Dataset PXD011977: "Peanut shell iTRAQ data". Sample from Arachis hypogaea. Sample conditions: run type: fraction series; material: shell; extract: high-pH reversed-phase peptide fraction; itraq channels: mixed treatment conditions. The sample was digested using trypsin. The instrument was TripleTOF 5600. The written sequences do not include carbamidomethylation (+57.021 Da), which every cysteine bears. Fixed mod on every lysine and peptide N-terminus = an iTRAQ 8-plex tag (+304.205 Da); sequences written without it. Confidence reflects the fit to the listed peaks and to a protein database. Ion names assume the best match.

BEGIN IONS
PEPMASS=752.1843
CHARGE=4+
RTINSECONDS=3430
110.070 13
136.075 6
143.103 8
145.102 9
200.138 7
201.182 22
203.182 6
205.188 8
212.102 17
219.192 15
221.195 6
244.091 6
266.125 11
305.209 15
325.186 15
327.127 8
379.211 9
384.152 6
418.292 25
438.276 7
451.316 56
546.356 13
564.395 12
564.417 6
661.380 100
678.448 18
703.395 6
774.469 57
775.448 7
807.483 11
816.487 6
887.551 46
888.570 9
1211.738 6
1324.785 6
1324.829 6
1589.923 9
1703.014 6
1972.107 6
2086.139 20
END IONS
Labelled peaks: 451.316 (y1 +K) | 564.395 (y2 +L) | 678.448 (y3 +N) | 807.483 (y4 +E) | 418.292 (b1 +L) | 546.356 (b2 +Q) | 661.380 (b3 +D) | 774.469 (b4 +I) | 887.551 (b5 +L) | 1211.738 (b8 +PNI) | 1324.829 (b9 +I) | 1589.923 (b11 +HQ) | 1703.014 (b12 +L) | 1972.107 (b15 +GPD) | 2086.139 (b16 +N) | 212.102 (PN internal) | 244.091 (QD internal) | 266.125 (HQ internal) | 325.186 (LPN internal) | 327.127 (PDN internal) | 384.152 (GPDN internal) | 110.070 (immonium H)
Sequence: LQDILPNIIHQLGPDNLENLK, 99%
Mods: only the fixed ones
Monoisotopic mass: 3004.7171 Da
Mass error: -3.0 ppm
Share of listed intensity explained: 75%
Bond coverage: 15 of 20
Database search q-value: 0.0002
Precursor neutral mass: 3004.708 Da
Order not fixed by the main ion series: P6-I8, H10-Q11, G13-D15